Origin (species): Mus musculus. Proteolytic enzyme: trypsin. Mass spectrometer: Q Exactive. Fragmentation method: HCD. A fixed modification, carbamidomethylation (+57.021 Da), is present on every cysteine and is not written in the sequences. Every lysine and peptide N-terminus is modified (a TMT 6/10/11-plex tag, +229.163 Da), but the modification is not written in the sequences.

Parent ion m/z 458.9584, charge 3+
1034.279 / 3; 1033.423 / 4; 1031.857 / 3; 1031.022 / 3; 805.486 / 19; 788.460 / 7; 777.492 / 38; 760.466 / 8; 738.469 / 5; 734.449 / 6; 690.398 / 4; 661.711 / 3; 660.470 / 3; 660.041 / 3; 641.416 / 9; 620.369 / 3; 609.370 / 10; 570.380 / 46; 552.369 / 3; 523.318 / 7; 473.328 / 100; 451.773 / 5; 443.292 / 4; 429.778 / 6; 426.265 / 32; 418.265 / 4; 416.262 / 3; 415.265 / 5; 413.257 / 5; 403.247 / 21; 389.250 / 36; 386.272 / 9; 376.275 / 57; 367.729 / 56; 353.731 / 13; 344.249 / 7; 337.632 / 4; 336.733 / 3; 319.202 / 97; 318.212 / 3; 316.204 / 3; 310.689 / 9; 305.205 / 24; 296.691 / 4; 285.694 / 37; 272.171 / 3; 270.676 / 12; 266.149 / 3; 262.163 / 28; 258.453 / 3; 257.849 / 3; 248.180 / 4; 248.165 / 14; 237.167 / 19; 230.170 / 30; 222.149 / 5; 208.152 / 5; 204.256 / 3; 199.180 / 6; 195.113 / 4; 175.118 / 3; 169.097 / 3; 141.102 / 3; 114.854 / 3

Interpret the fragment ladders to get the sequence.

With m/z 458.9584 and charge 3+, the precursor has a neutral mass of 1373.853 Da.

y series (read from the C-terminus; start 19.018, water plus a proton):
y1 376.275: +357.257 = K(+229.16)
y2 473.328: +97.053 = P
y3 570.380: +97.052 = P
y4 641.416: +71.036 = A
y5 738.469: +97.053 = P
The last y ion falls 636.39 short of MH+, which corresponds to a gap that this step does not resolve

Starting from a proton (1.007), the b series reads from the N-terminus:
b1 386.272: +385.265 = R with the terminal +229.16
b2 443.292: +57.020 = G
b? 734.449: +291.157 = a gap that this step does not resolve
b? 805.486: +71.037 = A
From the end of the b ladder to the whole peptide (MH+, less water): 551.36 = a gap that this step does not resolve

From b 443.292, y 738.469 and the neutral mass: 194.11 = maybe P + P

Partial sequence: RG{194.11}PAPPK.

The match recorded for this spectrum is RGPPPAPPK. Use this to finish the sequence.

Gap 194.11 -> PP (194.106)
Whole peptide: calculated 1373.855 Da, measured 1373.853.

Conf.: secure
Peaks accounted for: int PA-CO = 141.102; int PA = 169.097; int PP = 195.113; b2 2+ = 222.149; tag ion = 230.170; y2 2+ = 237.167; b3-NH3 2+ = 262.163; int PPA = 266.149; b3 2+ = 270.676; y3 2+ = 285.694; b4-NH3 2+ = 310.689; b4 2+ = 319.202; b5 2+ = 367.729; y1 = 376.275; b1 = 386.272; b6 2+ = 403.247; y6 2+ = 418.265; b2-NH3 = 426.265; b2 = 443.292; b7 2+ = 451.773; y2 = 473.328; b3-NH3 = 523.318; y3-H2O = 552.369; y3 = 570.380; b4-NH3 = 620.369; y4 = 641.416; b5 = 734.449; y5 = 738.469; a6 = 777.492; b6-NH3 = 788.460; b6 = 805.486